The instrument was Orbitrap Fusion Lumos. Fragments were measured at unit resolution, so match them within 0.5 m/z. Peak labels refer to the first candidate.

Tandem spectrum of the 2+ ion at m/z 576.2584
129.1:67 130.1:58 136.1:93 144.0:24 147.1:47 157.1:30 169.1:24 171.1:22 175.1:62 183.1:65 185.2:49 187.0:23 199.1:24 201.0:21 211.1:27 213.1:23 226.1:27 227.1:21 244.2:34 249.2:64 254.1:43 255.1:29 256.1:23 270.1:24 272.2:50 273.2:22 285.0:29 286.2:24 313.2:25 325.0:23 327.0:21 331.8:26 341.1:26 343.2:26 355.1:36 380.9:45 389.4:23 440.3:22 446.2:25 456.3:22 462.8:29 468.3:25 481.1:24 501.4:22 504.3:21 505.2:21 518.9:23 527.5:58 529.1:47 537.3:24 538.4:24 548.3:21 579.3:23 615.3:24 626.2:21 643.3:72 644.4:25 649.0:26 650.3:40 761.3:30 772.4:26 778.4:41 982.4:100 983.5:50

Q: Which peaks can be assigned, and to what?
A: 157.1 [y1-H2O]; 169.1 [b2-H3PO4]; 175.1 [y1]; 254.1 [y2-H2O]; 272.2 [y2]; 343.2 [y3]; 481.1 [a4]; 527.5 [prec-H3PO4 2+]; 529.1 [y5]; 643.3 [y6]; 644.4 [y6 isotope]; 772.4 [y7]

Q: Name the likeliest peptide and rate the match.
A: VS(+79.97)LENGEAPR
Probability: 0.99

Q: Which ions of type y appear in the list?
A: y1, y2, y3, y5, y6 and y7.

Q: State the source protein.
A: Brefeldin A-inhibited guanine nucleotide-exchange protein 2 (Arfgef2, A2A5R2), residues 263 to 272.

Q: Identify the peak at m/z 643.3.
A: The ion y6 accounts for m/z 643.3: the last 6 residues (NGEAPR), charge 1+.